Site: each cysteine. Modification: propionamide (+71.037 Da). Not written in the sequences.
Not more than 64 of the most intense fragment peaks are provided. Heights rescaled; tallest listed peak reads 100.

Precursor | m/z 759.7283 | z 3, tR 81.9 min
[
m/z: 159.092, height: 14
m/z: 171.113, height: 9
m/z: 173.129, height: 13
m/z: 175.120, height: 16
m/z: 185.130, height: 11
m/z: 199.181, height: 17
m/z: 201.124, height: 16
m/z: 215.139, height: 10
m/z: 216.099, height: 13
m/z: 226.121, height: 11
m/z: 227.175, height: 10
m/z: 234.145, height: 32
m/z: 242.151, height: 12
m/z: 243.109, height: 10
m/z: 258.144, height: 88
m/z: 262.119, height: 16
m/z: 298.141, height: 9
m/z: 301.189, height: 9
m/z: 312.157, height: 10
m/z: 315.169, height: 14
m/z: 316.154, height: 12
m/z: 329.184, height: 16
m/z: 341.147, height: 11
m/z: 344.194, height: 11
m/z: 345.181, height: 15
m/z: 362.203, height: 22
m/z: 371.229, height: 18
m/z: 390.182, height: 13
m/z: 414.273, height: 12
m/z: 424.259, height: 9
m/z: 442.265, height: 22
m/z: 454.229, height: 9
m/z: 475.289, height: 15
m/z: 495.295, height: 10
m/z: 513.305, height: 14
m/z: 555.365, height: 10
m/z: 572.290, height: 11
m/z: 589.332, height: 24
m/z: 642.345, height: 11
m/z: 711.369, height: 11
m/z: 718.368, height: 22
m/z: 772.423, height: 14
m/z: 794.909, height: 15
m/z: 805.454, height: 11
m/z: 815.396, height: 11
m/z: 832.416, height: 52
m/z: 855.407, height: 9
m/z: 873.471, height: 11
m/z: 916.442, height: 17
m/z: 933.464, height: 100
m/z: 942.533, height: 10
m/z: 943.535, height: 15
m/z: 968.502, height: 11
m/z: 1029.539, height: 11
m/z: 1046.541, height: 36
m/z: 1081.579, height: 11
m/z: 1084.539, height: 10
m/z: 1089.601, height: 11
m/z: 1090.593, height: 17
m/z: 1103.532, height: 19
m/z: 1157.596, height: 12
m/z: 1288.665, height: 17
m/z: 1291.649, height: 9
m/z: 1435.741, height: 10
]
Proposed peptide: SGILAAESIFNQLTNENLQSK
Chance of being right: 0.99
Precursor mass error: -0.8 ppm; Backbone bonds with an ion: 14 of 20; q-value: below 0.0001; Species: Bos taurus; Neutral mass: 2276.163 Da; Residues whose order the peaks leave open: S1-I3, S8-F10, N11-Q12, S20-K21
What each peak is: {"933.464": "y8", "258.144": "b3", "832.416": "y7", "1046.541": "y9", "234.145": "y2", "589.332": "y5", "362.203": "y3", "442.265": "b5", "718.368": "y6", "371.229": "b4", "916.442": "y8-NH3", "199.181": "int. IL-CO", "1288.665": "y11", "201.124": "int. SI", "262.119": "int. FN", "329.184": "int. LTN", "475.289": "y4", "345.181": "y3-NH3", "513.305": "b6", "216.099": "int. TN", "173.129": "int. SI-CO", "414.273": "a5", "242.151": "int. QL", "711.369": "b8-H2O", "642.345": "b7", "815.396": "y7-NH3", "185.130": "int. LA", "344.194": "y3-H2O", "227.175": "int. IL", "243.109": "int. NQ", "215.139": "int. LT", "495.295": "b6-H2O", "171.113": "int. GI", "424.259": "b5-H2O"}

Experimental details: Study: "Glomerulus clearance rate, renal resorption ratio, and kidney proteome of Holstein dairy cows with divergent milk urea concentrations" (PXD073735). The sample under study is from Bos taurus. Sample details: strain: German Holstein; material: kidney cortex and medulla; medium: total mixed ration, 15% crude protein. Digest: trypsin. Analysis was carried out on Q Exactive HF.